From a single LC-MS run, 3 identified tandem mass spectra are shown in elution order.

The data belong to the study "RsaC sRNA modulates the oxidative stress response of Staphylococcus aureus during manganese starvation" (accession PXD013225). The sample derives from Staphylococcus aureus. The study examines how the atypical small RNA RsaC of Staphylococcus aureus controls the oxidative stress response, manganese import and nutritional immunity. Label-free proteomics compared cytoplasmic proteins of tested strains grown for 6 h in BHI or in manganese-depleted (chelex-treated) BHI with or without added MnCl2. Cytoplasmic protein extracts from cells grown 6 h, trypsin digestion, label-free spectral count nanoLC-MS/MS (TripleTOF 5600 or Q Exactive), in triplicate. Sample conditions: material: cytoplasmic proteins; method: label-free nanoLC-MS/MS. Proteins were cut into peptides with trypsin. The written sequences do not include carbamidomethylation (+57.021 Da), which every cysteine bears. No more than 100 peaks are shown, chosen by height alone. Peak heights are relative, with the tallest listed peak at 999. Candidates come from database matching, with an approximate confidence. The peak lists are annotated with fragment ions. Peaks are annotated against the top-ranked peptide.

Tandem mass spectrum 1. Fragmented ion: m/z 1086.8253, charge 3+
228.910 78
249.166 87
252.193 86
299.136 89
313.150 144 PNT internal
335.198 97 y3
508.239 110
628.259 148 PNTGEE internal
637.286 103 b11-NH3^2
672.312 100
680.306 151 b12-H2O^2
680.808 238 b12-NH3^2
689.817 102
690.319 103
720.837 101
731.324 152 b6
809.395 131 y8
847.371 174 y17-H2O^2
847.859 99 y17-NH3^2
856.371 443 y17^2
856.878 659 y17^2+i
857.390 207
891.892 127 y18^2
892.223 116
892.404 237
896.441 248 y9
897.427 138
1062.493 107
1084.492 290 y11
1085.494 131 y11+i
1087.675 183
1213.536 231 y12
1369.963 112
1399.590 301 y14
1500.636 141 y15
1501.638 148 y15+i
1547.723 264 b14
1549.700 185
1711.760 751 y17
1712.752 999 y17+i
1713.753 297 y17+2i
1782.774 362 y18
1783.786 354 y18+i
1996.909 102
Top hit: NTEKEETTQTQSVAPNTGEEGMSSASTQSTK, 0.90
Modified residues: none | Molecular formula: C128H212N38O59S | Order taken from the database: N1-E6, T7-V13, P15-N16, G18-E19, G21-M22, S24-Q28, S29-K31

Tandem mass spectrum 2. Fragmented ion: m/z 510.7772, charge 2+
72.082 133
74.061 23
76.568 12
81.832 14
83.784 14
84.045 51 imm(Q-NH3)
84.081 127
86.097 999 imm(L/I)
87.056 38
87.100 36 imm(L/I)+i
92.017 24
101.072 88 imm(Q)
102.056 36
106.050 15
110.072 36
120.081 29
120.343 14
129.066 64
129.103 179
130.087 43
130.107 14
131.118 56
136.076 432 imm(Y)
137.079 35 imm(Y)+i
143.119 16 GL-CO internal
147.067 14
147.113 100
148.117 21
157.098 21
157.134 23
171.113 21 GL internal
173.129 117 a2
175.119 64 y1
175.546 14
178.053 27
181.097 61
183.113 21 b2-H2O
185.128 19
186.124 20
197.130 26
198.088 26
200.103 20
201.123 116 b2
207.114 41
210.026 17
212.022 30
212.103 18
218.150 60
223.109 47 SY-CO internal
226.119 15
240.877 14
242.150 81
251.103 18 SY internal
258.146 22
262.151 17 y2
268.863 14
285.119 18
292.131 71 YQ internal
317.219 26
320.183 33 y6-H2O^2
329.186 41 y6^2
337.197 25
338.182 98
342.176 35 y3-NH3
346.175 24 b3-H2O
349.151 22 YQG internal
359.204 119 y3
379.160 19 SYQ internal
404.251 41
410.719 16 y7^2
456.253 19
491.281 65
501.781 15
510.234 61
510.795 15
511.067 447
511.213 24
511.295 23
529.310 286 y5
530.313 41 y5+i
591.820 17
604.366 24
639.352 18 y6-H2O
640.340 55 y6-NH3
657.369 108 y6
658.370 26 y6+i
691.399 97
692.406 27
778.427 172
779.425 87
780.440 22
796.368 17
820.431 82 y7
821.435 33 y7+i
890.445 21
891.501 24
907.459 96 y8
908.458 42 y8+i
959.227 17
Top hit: ISYQGLPSR, 0.99
Modified residues: none | Molecular formula: C45H73N13O14 | Order taken from the database: G5-L6
Another precursor seems to contribute: GALSSLSSVAK, 2+, precursor 510.29. Ions: b2 129.066, y1 147.113, y2 218.150, b3 242.150, y3 317.219, y4 404.251, y5 491.281, y6 604.366, y7 691.399, y8 778.427

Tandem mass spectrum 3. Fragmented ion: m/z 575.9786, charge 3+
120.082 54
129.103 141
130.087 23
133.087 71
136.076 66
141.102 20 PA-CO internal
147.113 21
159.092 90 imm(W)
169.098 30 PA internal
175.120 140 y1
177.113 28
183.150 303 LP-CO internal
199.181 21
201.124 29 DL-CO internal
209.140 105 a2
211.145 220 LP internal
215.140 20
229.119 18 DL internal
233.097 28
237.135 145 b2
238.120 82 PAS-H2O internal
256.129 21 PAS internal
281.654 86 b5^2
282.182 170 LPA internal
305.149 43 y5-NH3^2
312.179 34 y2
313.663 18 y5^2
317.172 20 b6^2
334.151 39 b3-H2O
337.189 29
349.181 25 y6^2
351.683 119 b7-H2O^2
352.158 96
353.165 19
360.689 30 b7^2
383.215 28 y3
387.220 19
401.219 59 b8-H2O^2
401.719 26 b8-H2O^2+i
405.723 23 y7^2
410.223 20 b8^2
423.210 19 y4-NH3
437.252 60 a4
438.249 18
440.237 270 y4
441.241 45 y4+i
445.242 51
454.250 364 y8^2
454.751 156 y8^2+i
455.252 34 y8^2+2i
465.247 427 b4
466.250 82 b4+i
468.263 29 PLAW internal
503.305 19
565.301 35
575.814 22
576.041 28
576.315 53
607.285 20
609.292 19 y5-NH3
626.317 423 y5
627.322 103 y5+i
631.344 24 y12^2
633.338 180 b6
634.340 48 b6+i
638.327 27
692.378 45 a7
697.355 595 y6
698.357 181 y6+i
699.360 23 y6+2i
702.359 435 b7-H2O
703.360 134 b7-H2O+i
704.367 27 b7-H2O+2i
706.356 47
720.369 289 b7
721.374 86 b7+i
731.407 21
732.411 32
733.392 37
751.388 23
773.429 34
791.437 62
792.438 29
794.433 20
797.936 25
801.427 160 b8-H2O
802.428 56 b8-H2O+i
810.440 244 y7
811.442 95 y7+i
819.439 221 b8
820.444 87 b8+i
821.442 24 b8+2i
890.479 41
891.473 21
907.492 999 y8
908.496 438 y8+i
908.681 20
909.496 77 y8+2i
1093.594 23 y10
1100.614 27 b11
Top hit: HVDLPASVPLAWGAHR, 0.99
Modified residues: none | Molecular formula: C79H120N24O20 | Order taken from the database: H1-V2, D3-L4